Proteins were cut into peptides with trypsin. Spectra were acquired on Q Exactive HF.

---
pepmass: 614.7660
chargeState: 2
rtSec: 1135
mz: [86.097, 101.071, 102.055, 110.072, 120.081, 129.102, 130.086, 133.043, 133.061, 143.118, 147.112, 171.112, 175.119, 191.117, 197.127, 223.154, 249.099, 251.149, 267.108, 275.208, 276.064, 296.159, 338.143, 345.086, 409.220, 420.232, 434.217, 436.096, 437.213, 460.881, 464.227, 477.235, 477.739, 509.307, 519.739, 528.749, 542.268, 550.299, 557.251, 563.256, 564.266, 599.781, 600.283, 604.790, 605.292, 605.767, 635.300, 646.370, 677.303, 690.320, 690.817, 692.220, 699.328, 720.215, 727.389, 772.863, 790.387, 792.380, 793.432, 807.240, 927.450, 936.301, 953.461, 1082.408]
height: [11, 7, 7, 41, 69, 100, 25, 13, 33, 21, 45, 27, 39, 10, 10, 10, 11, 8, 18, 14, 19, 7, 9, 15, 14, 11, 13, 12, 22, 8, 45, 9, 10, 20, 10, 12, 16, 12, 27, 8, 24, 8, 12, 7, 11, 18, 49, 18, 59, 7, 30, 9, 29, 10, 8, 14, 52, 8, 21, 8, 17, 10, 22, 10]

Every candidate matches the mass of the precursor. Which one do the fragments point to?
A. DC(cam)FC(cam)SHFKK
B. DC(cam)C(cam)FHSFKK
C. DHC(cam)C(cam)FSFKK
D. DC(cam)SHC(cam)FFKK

Pick B, DC(cam)C(cam)FHSFKK. Compare the matched b and y ions: 9 for A, 12 for B, 7 for C and 8 for D.

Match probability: 99%
Peaks accounted for: imm. H 110.072; imm. F 120.081; y1-18 129.102; y1-17 130.086; imm. C(cam) 133.043; y1 147.112; y2 275.208; b2 276.064; b3 436.096; y7^2 477.235; y7^2 M+1 477.739; y4 509.307; y8^2 557.251; parent-18^2 605.767; y5 646.370; b5 720.215; y6 793.432; b7-18 936.301; y7 953.461; b8 1082.408
Apparently also in the isolation window: VAEHINEMQR (2+, m/z 613.80): b2 171.112; y1 175.119; y3 434.217; b4 437.213; b5 550.299; y4 563.256; y5 677.303; y6 790.387; y7 927.450